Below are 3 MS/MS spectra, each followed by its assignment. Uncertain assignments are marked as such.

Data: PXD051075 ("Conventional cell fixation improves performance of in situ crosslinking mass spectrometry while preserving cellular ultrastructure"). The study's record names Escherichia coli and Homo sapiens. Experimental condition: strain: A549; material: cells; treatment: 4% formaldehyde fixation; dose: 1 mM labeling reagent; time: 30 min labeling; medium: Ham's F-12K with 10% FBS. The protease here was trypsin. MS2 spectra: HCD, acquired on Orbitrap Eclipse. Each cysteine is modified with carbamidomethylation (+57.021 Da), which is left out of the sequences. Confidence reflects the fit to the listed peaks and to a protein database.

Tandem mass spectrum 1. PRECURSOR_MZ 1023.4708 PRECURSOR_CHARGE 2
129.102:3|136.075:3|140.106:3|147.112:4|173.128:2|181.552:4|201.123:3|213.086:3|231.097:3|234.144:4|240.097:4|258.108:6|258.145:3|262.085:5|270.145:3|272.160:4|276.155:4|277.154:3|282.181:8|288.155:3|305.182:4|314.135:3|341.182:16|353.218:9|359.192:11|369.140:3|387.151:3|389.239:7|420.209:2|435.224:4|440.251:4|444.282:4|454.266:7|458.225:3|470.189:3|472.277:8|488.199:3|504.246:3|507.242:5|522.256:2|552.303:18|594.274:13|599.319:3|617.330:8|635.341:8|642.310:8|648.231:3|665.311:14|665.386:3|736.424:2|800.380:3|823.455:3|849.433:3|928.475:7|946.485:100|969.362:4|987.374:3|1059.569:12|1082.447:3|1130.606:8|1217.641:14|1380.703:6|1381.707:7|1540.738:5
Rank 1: SSTETCYSAIPK(prop)ASSDASK
Reliability: 90%
Calculated monoisotopic mass: 2044.9259 Da
Explained intensity: 66%
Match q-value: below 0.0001
Peak identities:
129.102:3 "y1-H2O"|136.075:3 "Y immonium"|140.106:3 "none"|147.112:4 "y1"|173.128:2 "none"|181.552:4 "none"|201.123:3 "none"|213.086:3 "int TE-H2O"|231.097:3 "int TE"|234.144:4 "y2"|240.097:4 "none"|258.108:6 "b3-H2O"|258.145:3 "none"|262.085:5 "int TC"|270.145:3 "none"|272.160:4 "int SAI"|276.155:4 "none"|277.154:3 "none"|282.181:8 "int PK(prop)"|288.155:3 "y3-NH3"|305.182:4 "y3"|314.135:3 "none"|341.182:16 "none"|353.218:9 "int PK(prop)A"|359.192:11 "none"|369.140:3 "none"|387.151:3 "b4-H2O"|389.239:7 "none"|420.209:2 "y4"|435.224:4 "int YSAI"|440.251:4 "int PK(prop)AS"|444.282:4 "none"|454.266:7 "none"|458.225:3 "none"|470.189:3 "none"|472.277:8 "none"|488.199:3 "b5-H2O"|504.246:3 "none"|507.242:5 "y5"|522.256:2 "none"|552.303:18 "none"|594.274:13 "y6"|599.319:3 "none"|617.330:8 "none"|635.341:8 "none"|642.310:8 "int PK(prop)ASSD"|648.231:3 "b6-H2O"|665.311:14 "y7"|665.386:3 "none"|736.424:2 "none"|800.380:3 "none"|823.455:3 "none"|849.433:3 "y8"|928.475:7 "y9-H2O"|946.485:100 "y9"|969.362:4 "b9-H2O"|987.374:3 "b9"|1059.569:12 "y10"|1082.447:3 "b10-H2O"|1130.606:8 "y11"|1217.641:14 "y12"|1380.703:6 "y13"|1381.707:7 "y13 13C"|1540.738:5 "y14"

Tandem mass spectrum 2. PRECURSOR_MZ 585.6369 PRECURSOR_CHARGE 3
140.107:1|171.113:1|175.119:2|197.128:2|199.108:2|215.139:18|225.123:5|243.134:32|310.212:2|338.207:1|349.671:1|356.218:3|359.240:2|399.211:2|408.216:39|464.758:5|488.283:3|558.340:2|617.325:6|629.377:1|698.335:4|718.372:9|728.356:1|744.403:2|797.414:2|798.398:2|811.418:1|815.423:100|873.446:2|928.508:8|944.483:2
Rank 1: (fo)-PVTEKDLAEDAPWKK
Reliability: 80%
Peak identities:
140.107:1 "none"|171.113:1 "none"|175.119:2 "none"|197.128:2 "a2"|199.108:2 "none"|215.139:18 "none"|225.123:5 "b2"|243.134:32 "none"|310.212:2 "none"|338.207:1 "none"|349.671:1 "b6 2+"|356.218:3 "none"|359.240:2 "none"|399.211:2 "none"|408.216:39 "none"|464.758:5 "none"|488.283:3 "none"|558.340:2 "y4"|617.325:6 "none"|629.377:1 "y5"|698.335:4 "b6"|718.372:9 "none"|728.356:1 "none"|744.403:2 "y6"|797.414:2 "none"|798.398:2 "none"|811.418:1 "b7"|815.423:100 "y14 2+"|873.446:2 "y7"|928.508:8 "none"|944.483:2 "y8"

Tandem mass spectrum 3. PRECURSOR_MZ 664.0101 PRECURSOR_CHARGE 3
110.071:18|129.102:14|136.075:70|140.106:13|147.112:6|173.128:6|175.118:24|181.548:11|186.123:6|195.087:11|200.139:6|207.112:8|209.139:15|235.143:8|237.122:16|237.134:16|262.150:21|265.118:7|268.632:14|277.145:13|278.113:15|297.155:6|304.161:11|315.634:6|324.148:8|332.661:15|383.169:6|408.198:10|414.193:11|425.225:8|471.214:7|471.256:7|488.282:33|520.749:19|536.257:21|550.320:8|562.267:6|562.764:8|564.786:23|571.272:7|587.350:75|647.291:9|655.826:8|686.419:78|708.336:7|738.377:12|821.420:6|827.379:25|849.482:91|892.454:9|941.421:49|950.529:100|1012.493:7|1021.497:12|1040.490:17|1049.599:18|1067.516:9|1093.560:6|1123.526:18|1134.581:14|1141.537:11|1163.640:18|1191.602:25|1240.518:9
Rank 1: HVGNQQYNVTYVVK(prop)ER
Reliability: 90%
Calculated monoisotopic mass: 1989.0068 Da
Explained intensity: 75%
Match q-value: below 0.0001
Peak identities:
110.071:18 "H immonium"|129.102:14 "none"|136.075:70 "Y immonium"|140.106:13 "none"|147.112:6 "none"|173.128:6 "none"|175.118:24 "y1"|181.548:11 "none"|186.123:6 "none"|195.087:11 "none"|200.139:6 "none"|207.112:8 "none"|209.139:15 "a2"|235.143:8 "none"|237.122:16 "int TY-CO"|237.134:16 "b2"|262.150:21 "none"|265.118:7 "int TY"|268.632:14 "b5 2+"|277.145:13 "none"|278.113:15 "int YN"|297.155:6 "none"|304.161:11 "y2"|315.634:6 "none"|324.148:8 "b6-NH3 2+"|332.661:15 "b6 2+"|383.169:6 "none"|408.198:10 "b4"|414.193:11 "b7 2+"|425.225:8 "none"|471.214:7 "b8 2+"|471.256:7 "y3-NH3"|488.282:33 "y3"|520.749:19 "b9 2+"|536.257:21 "b5"|550.320:8 "none"|562.267:6 "b10-H2O 2+"|562.764:8 "b10-NH3 2+"|564.786:23 "none"|571.272:7 "b10 2+"|587.350:75 "y4"|647.291:9 "b6-NH3"|655.826:8 "none"|686.419:78 "y5"|708.336:7 "none"|738.377:12 "none"|821.420:6 "none"|827.379:25 "b7"|849.482:91 "y6"|892.454:9 "none"|941.421:49 "b8"|950.529:100 "y7"|1012.493:7 "a9"|1021.497:12 "none"|1040.490:17 "b9"|1049.599:18 "y8"|1067.516:9 "none"|1093.560:6 "none"|1123.526:18 "b10-H2O"|1134.581:14 "none"|1141.537:11 "b10"|1163.640:18 "y9"|1191.602:25 "none"|1240.518:9 "none"